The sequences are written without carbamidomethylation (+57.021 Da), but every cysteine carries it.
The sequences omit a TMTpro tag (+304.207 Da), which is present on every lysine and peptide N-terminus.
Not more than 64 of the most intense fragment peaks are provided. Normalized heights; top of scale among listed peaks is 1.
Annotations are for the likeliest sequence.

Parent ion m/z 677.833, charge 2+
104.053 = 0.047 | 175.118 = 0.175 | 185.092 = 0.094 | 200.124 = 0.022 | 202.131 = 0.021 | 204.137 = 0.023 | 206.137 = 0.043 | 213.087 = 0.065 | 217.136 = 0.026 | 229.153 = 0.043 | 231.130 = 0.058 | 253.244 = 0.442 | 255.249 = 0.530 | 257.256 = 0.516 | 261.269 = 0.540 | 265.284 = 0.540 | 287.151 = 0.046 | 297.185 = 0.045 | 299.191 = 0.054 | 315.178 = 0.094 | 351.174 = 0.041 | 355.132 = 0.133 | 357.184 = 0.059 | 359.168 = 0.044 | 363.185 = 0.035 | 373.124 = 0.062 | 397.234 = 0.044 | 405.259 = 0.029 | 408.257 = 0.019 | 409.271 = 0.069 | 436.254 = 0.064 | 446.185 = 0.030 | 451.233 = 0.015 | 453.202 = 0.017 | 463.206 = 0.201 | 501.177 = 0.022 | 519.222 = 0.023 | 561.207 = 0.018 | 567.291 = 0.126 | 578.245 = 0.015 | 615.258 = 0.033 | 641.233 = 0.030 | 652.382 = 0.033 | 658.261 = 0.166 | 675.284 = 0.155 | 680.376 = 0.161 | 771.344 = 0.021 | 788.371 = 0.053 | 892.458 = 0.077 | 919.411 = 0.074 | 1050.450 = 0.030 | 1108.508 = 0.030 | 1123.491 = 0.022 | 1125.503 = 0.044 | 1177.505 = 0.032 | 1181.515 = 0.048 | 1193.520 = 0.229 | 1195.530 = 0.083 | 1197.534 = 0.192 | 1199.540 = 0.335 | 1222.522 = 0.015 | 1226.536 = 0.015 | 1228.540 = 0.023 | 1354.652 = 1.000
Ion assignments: [(104.053, "imm(M)"), (175.118, "y1"), (408.257, "a1"), (436.254, "b1"), (446.185, "y3-NH3"), (463.206, "y3"), (561.207, "y4-NH3"), (567.291, "b2"), (652.382, "a3"), (658.261, "y5-NH3"), (675.284, "y5"), (680.376, "b3"), (771.344, "y6-NH3"), (788.371, "y6"), (892.458, "b5"), (919.411, "y7"), (1354.652, "precursor")]
Call: MMIPDCQR
Assignment confidence: 99%
PTMs: only the fixed ones
Elemental formula: C49[13C]7H96N14[15N]2O16S3
Intensity explained: 33%
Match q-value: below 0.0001
Neutral mass: 1353.651 Da
Order taken from the database: P4-D5, C6-Q7

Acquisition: This sample is of Cricetulus griseus origin. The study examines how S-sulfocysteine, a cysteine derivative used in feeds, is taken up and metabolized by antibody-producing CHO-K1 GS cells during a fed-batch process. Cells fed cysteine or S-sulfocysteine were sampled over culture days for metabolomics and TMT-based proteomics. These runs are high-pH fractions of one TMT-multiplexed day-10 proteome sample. Cell pellets lysed in RIPA, reduced/alkylated, on-bead trypsin digestion (KingFisher), TMTpro 16plex labeling, mixed, high-pH reversed-phase fractionation; nanoLC on Aurora C18 column with timsTOF Pro in DDA-PASEF positive mode. Recorded for this sample: run type: fraction series; strain: CHO-K1 GS; material: cells; extract: tryptic peptides, high pH reversed-phase fraction; fraction: fraction 3. Digestion: trypsin. Acquisition instrument: timsTOF Pro.